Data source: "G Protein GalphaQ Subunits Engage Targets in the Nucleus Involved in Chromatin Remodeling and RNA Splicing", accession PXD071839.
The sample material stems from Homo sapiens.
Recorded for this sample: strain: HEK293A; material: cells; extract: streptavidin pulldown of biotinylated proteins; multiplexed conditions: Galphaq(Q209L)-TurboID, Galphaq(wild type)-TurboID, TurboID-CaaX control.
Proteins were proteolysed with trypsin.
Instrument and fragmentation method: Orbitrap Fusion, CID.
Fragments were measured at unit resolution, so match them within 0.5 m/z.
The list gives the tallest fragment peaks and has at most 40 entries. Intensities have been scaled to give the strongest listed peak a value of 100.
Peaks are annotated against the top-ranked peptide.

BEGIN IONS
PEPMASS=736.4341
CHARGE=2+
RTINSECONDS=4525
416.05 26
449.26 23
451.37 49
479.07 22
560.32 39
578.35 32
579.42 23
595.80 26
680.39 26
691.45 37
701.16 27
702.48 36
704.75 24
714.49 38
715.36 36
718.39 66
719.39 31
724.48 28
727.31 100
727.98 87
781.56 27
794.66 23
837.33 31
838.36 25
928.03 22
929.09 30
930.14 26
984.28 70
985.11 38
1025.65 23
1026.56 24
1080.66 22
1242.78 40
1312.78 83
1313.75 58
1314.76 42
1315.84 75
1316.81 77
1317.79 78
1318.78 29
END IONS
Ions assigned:
m/z 727.31: parent-H2O++
m/z 451.37: y1+
m/z 560.32: b3-H2O+
m/z 691.45: b4+
m/z 578.35: b3+
m/z 781.56: y4+
m/z 680.39: y3+
m/z 449.26: b2+
m/z 1080.66: y7+
Match: [TMTpro]-SGEITTQK[TMTpro], probability 99%
PTMs: a TMTpro tag on the N-terminus and a TMTpro tag on K8; Calculated monoisotopic mass: 1470.8539 Da; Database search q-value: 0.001; Protein: Protocadherin gamma-B5 (PCDHGB5, Q9Y5G0); Location: 294-301; Organism: Homo sapiens